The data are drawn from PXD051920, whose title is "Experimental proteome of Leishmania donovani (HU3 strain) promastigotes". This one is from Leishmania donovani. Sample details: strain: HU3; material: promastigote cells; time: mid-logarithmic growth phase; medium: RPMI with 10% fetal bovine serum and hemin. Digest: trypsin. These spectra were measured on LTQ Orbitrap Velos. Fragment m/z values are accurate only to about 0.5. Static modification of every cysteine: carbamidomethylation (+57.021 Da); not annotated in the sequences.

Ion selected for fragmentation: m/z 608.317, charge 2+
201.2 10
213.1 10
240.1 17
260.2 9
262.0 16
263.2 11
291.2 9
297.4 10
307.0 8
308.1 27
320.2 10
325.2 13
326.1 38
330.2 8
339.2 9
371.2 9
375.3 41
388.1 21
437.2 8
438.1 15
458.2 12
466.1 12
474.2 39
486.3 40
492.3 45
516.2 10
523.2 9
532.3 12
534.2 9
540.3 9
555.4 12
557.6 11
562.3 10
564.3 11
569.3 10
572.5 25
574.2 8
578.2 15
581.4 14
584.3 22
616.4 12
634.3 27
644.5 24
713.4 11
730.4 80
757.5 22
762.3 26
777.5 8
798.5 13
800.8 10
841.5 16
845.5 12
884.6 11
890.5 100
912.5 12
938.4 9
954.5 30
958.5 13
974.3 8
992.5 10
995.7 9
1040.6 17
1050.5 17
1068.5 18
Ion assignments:
890.5: y7
730.4: y6
375.3: y3
486.3: b4
474.2: y4
326.1: b3
954.5: b8
308.1: b3-H2O
584.3: y5-H2O
841.5: b7
262.0: y2
458.2: a4
713.4: y6-NH3
213.1: b2
Rank 1: DPLCQQVLSR (firm, 99%)
PTMs: only the fixed ones; Elemental formula: C50H86N16O17S; Explained intensity: 42%; Cleavages seen: 6 of 9; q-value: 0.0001; Observed mass: 1214.619 Da